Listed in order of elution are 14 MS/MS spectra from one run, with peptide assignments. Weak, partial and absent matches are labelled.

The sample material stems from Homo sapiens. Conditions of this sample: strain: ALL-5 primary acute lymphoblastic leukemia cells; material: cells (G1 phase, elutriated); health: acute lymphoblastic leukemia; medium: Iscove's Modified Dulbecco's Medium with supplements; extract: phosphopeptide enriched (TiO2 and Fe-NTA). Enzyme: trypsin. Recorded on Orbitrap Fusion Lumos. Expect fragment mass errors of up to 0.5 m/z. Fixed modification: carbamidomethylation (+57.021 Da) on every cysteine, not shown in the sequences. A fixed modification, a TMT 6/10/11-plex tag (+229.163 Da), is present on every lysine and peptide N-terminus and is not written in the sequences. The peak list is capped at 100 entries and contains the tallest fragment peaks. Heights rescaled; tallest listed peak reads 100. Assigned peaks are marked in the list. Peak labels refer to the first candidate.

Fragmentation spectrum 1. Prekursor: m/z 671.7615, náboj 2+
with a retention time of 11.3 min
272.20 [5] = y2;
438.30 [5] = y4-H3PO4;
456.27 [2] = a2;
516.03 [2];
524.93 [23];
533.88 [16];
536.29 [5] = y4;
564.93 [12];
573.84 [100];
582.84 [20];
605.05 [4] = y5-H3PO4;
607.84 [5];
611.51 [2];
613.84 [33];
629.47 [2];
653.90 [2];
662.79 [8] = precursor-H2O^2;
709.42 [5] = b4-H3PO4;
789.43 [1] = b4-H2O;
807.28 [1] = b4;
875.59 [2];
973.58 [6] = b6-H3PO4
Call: S(ph)SRS(ph)PS(ph)PR
Probability: 45%
Other possibilities: SS(ph)RS(ph)PS(ph)PR, 35%; another sequence or form, 20%
Precursor neutral mass: 1341.508 Da

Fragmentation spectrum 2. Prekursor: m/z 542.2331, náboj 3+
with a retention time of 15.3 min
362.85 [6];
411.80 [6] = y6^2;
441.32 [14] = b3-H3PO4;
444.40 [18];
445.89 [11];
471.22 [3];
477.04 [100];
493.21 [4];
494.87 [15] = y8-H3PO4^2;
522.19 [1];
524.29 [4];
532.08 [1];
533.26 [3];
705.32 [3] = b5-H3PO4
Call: AAS(ph)PS(ph)PQS(ph)VRR
Probability: 85%
Other possibilities: another sequence or form, 15%
Precursor neutral mass: 1623.677 Da; Residues whose order the peaks leave open: A1-S5, P6-R11

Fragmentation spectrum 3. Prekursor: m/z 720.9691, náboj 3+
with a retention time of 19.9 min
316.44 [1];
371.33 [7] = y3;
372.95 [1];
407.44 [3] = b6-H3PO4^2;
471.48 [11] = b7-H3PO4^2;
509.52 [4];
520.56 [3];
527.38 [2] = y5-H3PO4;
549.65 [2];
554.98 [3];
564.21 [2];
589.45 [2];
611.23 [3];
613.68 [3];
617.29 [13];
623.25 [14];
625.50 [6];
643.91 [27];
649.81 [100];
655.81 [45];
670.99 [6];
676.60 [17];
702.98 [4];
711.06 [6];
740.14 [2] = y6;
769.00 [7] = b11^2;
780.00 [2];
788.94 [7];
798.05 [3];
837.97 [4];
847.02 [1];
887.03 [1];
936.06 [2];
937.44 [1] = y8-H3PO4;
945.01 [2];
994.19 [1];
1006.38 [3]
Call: SSARLS(ph)QSS(ph)QDSS(ph)PVR
Probability: 30%
Other possibilities: SSARLS(ph)QS(ph)SQDSS(ph)PVR, 25%; S(ph)SARLSQSS(ph)QDSS(ph)PVR, 10%; SS(ph)ARLSQSS(ph)QDSS(ph)PVR, 10%; another sequence or form, 25%
Precursor neutral mass: 2159.885 Da

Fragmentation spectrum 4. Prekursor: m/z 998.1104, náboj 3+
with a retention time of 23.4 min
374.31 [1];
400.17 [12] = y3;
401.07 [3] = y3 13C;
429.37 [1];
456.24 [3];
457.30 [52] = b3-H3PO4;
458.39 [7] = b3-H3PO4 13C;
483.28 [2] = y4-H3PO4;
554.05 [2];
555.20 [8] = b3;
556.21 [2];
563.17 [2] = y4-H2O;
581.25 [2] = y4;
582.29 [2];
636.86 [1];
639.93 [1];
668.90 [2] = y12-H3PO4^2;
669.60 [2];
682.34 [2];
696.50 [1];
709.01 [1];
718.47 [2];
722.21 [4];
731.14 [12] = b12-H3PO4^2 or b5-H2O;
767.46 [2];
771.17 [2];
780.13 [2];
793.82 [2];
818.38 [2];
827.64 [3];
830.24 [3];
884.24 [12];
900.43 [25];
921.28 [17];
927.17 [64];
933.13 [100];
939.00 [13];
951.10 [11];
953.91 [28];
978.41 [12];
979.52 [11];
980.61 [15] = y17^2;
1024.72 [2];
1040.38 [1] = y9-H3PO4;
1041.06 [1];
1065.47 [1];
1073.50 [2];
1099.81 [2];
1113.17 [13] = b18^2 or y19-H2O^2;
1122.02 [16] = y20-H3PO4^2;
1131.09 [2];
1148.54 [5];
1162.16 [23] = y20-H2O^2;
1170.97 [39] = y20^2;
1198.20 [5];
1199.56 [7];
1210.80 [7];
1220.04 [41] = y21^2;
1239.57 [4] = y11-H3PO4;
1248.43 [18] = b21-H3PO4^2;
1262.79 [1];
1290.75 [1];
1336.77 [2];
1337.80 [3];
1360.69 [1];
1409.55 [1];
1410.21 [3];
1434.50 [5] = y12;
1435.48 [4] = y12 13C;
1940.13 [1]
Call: SGT(ph)PPRQGSITS(ph)PQANEQSVT(ph)PQR
Probability: 55%
Other possibilities: SGT(ph)PPRQGS(ph)ITSPQANEQSVT(ph)PQR, 25%; S(ph)GTPPRQGSITS(ph)PQANEQSVT(ph)PQR, 10%
Precursor neutral mass: 2991.309 Da

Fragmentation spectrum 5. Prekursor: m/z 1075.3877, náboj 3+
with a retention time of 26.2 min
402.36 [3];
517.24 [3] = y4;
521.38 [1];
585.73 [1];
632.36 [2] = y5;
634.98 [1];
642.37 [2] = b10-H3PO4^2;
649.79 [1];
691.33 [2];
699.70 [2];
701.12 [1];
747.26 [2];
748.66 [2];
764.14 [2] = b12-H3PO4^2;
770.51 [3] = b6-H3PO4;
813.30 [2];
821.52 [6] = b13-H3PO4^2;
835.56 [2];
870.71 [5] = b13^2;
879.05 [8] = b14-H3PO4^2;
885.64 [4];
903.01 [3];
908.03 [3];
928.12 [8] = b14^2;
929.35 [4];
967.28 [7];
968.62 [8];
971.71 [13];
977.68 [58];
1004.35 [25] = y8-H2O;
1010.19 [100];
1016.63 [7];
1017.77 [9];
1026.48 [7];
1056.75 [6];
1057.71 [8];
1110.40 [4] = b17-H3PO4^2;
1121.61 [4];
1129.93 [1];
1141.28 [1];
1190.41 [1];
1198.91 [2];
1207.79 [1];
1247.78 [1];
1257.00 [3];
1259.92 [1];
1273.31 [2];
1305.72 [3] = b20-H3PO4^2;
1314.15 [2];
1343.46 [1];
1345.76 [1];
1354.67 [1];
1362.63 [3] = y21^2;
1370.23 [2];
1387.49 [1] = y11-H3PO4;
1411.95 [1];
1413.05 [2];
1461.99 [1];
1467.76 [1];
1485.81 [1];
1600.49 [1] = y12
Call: EAAAES(ph)DRELNEDDS(ph)T(ph)DCDDDVQR
Probability: 90%
Precursor neutral mass: 3223.141 Da; Residues whose order the peaks leave open: E1-A3, A4-E12, S15-D19, D21-R24

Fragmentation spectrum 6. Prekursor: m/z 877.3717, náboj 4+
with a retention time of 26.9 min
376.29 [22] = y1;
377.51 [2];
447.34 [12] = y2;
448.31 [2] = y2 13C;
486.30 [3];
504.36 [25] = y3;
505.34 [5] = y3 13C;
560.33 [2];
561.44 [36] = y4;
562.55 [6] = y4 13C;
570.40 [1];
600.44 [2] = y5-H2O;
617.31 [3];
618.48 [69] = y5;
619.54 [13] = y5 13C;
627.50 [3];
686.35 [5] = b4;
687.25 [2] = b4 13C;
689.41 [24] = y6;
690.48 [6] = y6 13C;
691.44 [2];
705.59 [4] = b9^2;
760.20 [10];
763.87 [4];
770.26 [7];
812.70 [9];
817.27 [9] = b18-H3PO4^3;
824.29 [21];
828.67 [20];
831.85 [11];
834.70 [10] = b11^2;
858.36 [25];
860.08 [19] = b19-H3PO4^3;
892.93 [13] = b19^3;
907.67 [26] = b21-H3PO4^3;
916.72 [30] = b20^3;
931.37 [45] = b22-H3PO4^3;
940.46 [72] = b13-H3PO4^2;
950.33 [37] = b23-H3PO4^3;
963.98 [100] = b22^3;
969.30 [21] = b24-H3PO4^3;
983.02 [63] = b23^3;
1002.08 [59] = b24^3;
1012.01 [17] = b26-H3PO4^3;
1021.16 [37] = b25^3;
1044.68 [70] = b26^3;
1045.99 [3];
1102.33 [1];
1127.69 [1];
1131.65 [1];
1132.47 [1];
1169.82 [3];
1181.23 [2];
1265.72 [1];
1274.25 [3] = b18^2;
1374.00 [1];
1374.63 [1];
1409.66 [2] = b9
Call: LVEDERS(ph)DREET(ph)ESS(ph)EGEEAAAGGGAK
Probability: 40%
Other possibilities: LVEDERS(ph)DREET(ph)ES(ph)SEGEEAAAGGGAK, 30%; LVEDERS(ph)DREETES(ph)S(ph)EGEEAAAGGGAK, 20%; LVEDERSDREET(ph)ES(ph)S(ph)EGEEAAAGGGAK, 5%
Precursor neutral mass: 3505.458 Da

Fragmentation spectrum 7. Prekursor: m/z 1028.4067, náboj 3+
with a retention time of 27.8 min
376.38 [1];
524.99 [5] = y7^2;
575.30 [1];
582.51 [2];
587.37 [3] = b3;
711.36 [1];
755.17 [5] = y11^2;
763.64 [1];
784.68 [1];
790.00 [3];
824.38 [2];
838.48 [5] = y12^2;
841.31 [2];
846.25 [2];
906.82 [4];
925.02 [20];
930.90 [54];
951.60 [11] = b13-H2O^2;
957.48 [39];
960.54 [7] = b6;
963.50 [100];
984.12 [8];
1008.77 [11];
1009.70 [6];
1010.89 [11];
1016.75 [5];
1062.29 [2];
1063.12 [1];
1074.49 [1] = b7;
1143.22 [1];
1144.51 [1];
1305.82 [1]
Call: ELDEEDNS(ph)S(ph)S(ph)SEEDRESTAQK
Probability: 40%
Other possibilities: ELDEEDNS(ph)S(ph)SS(ph)EEDRESTAQK, 25%; ELDEEDNSS(ph)S(ph)S(ph)EEDRESTAQK, 15%; ELDEEDNS(ph)SS(ph)S(ph)EEDRESTAQK, 5%; another sequence or form, 15%
Precursor neutral mass: 3082.198 Da

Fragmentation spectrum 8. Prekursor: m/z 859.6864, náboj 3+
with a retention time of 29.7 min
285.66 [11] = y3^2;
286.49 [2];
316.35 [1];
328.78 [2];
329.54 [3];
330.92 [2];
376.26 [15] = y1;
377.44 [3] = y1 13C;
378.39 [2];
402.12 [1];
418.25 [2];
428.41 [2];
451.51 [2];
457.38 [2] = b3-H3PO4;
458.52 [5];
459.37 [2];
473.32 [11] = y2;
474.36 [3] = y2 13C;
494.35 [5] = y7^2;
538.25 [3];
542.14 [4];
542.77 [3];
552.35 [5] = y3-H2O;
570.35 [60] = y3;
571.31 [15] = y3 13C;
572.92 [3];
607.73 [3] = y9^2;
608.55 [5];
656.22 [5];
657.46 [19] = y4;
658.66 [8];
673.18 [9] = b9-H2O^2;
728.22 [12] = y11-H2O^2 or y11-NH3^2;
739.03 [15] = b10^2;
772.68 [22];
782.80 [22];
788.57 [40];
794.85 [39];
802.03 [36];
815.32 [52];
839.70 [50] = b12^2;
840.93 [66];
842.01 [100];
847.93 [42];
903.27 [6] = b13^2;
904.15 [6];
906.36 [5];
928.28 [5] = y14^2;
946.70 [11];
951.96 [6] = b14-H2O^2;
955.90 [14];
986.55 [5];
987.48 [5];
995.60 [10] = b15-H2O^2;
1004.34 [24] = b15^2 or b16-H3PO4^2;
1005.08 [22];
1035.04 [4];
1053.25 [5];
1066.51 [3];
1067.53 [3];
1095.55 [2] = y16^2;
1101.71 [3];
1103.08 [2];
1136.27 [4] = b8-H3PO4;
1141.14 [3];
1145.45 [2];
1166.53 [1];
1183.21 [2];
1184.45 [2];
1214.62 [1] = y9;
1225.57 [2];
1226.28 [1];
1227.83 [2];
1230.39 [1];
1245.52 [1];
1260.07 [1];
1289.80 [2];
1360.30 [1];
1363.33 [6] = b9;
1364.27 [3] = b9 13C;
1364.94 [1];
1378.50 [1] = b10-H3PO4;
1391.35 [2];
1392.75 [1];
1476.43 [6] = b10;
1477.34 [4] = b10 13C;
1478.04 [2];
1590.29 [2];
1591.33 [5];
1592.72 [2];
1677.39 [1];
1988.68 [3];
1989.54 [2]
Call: SAS(ph)S(ph)DTS(ph)EELNSQDSPPK
Probability: 25%
Other possibilities: SAS(ph)S(ph)DT(ph)SEELNSQDSPPK, 20%; SASS(ph)DT(ph)S(ph)EELNSQDSPPK, 15%; SAS(ph)SDT(ph)S(ph)EELNSQDSPPK, 10%; another sequence or form, 30%
Precursor neutral mass: 2576.037 Da

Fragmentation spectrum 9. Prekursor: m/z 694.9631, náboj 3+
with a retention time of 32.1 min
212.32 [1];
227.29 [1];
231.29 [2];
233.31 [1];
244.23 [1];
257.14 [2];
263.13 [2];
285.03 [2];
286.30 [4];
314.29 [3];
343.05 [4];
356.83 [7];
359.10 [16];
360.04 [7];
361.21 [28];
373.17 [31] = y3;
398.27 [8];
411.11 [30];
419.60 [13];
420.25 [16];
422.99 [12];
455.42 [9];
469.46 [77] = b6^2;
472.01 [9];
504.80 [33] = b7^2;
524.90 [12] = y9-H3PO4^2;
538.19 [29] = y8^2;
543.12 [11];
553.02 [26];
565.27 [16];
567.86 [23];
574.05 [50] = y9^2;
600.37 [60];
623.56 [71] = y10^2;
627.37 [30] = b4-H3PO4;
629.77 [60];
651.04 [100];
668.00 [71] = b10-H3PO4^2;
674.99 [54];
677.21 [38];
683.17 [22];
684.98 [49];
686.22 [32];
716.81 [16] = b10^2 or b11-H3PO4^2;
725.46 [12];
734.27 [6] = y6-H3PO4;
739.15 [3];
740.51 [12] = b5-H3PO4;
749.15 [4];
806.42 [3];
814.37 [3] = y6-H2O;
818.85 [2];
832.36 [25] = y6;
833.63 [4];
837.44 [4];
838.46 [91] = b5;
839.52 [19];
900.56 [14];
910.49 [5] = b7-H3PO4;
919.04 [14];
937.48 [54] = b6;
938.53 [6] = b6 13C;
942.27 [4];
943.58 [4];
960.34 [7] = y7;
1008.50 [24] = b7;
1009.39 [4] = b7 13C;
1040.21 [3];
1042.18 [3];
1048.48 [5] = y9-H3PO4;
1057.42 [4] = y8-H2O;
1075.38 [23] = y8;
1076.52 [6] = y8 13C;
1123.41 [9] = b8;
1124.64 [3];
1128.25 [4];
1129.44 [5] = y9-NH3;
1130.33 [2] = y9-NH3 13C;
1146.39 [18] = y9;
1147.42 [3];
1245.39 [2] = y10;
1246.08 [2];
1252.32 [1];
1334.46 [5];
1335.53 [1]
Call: NDS(ph)VIVADQT(ph)PT(ph)PTR
Probability: 90%
Precursor neutral mass: 2081.867 Da; Residues whose order the peaks leave open: N1-I5, T10-T12, P13-R15

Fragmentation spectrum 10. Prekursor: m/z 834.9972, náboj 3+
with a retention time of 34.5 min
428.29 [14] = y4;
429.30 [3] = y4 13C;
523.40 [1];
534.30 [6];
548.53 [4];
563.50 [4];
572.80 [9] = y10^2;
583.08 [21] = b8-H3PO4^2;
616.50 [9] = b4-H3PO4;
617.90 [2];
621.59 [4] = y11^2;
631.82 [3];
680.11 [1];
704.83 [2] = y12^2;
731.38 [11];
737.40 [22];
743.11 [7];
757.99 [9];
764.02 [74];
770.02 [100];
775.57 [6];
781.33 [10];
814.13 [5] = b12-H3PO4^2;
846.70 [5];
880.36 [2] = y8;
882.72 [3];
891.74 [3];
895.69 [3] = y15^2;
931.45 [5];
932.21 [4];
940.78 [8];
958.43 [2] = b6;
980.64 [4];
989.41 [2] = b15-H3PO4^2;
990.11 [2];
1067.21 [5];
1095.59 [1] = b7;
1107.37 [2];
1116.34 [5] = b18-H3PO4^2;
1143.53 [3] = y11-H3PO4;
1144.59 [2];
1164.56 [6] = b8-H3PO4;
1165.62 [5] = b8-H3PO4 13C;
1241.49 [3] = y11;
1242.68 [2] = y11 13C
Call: AM(ox)VS(ph)PFHS(ph)PPS(ph)TPSS(ph)PGVR
Probability: 40%
Other possibilities: AM(ox)VS(ph)PFHS(ph)PPST(ph)PSS(ph)PGVR, 30%; AM(ox)VS(ph)PFHS(ph)PPS(ph)T(ph)PSSPGVR, 10%; AM(ox)VS(ph)PFHS(ph)PPS(ph)TPS(ph)SPGVR, 5%
Precursor neutral mass: 2501.970 Da

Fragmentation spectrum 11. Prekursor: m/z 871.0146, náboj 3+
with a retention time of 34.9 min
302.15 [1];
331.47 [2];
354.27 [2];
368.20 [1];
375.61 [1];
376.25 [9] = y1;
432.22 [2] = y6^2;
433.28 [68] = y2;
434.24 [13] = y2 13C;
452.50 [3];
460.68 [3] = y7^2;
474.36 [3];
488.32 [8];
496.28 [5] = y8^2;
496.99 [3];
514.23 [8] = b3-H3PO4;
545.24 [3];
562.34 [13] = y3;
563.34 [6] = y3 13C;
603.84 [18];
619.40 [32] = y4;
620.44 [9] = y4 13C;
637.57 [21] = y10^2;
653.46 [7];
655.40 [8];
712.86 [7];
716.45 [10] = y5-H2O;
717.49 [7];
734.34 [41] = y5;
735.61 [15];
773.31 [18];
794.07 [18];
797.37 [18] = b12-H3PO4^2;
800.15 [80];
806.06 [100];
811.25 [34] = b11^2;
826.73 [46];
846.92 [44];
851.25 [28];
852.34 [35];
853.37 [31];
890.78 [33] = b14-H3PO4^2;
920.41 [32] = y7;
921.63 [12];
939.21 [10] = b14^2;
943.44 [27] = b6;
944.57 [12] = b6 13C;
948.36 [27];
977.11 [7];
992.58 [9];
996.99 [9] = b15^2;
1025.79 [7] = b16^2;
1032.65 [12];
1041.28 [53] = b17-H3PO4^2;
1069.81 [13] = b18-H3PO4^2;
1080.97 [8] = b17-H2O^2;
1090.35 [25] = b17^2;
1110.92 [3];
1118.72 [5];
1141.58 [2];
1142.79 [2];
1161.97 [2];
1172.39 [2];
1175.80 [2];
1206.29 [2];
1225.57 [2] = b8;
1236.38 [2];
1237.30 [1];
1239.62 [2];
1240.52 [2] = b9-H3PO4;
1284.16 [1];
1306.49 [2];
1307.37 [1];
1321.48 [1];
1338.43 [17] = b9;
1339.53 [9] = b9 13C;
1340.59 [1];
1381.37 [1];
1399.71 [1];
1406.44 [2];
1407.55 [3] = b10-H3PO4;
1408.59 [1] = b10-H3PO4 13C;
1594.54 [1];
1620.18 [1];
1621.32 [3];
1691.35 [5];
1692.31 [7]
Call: TNS(ph)PAYS(ph)DIS(ph)DAGEDGEGK
Probability: 75%
Other possibilities: TNS(ph)PAY(ph)SDIS(ph)DAGEDGEGK, 10%; T(ph)NSPAYS(ph)DIS(ph)DAGEDGEGK, 5%
Precursor neutral mass: 2610.022 Da

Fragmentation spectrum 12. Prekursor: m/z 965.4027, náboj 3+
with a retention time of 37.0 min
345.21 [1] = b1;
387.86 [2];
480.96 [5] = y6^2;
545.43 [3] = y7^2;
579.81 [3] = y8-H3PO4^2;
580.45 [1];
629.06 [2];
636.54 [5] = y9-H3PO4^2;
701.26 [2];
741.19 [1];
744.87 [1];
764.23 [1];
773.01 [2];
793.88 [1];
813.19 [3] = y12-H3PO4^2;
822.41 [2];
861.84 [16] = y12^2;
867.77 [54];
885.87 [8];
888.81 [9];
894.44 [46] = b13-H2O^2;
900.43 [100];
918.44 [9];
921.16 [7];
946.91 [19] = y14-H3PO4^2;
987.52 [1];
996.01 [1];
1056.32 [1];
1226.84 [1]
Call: DSGNWDTS(ph)GS(ph)ELS(ph)EGELEKR
Probability: 45%
Other possibilities: DSGNWDT(ph)SGS(ph)ELS(ph)EGELEKR, 15%; DSGNWDT(ph)S(ph)GSELS(ph)EGELEKR, 15%; another sequence or form, 25%
Precursor neutral mass: 2893.186 Da

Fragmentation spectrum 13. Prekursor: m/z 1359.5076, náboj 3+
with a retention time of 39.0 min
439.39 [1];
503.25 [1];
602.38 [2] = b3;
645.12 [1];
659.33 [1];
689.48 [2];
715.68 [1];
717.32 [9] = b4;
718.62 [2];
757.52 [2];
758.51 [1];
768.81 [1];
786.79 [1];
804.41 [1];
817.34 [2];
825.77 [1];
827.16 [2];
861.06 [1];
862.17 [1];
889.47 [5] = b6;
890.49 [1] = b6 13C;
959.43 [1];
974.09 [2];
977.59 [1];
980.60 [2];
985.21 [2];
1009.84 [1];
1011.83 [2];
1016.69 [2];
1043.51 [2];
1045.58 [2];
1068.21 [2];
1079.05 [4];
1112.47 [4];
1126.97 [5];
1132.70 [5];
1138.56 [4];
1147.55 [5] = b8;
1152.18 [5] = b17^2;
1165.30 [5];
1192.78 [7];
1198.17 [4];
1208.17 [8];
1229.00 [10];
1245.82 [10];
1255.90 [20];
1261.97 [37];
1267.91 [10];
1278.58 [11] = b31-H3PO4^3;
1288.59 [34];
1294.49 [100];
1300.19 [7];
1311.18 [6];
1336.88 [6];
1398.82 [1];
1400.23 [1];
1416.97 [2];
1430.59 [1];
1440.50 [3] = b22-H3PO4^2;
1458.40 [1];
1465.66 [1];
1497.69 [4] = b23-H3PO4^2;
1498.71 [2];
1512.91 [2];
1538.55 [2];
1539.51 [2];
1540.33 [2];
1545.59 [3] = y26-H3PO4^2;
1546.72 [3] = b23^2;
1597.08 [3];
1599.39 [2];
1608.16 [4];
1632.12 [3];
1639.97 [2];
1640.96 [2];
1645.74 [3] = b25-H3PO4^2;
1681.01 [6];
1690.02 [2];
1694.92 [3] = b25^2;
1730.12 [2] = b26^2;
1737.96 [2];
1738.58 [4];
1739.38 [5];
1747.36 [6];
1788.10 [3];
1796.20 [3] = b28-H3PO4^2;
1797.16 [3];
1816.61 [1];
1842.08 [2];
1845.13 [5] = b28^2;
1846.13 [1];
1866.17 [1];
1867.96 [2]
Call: TRDDGDEEGLLT(ph)HS(ph)EEELEHS(ph)QDT(ph)DADDGALQ
Probability: 95%
Precursor neutral mass: 4075.501 Da; Residues whose order the peaks leave open: T1-D3, G5-D6, G9-E17, L18-D23, T24-D25, G29-Q32

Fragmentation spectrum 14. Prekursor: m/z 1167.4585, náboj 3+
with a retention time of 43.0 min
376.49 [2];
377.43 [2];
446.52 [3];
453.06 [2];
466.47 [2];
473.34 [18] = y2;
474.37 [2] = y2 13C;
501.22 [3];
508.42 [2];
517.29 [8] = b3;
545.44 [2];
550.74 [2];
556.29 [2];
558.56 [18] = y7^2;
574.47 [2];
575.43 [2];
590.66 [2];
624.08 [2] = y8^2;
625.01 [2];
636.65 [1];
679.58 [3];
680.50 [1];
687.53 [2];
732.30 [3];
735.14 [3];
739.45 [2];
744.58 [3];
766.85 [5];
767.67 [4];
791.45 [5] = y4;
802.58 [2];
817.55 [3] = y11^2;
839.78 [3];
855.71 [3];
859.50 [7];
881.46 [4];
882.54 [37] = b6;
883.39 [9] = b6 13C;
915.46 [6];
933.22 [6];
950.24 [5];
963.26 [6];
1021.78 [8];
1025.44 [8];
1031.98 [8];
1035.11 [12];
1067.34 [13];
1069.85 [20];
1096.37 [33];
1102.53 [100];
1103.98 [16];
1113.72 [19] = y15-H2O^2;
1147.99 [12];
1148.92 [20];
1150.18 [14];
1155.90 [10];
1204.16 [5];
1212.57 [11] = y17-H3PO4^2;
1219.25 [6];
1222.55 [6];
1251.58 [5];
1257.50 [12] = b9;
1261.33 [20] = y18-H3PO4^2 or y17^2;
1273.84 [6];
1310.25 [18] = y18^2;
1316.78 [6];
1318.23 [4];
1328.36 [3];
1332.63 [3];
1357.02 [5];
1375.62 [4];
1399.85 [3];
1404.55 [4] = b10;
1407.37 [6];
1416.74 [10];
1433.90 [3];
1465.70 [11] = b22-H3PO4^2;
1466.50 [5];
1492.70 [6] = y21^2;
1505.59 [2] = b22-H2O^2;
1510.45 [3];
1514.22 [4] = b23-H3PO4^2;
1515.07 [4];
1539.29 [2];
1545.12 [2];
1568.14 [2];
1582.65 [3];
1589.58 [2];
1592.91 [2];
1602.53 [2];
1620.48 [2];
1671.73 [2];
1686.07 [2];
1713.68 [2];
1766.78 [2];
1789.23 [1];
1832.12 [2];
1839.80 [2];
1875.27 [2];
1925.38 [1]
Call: DGDSYDPYDFS(ph)DT(ph)EEEMPQVHT(ph)PK
Probability: 95%
Precursor neutral mass: 3499.354 Da; Residues whose order the peaks leave open: D1-D3, S4-D6, P7-D9, S11-T13, P18-V20, H21-T22, P23-K24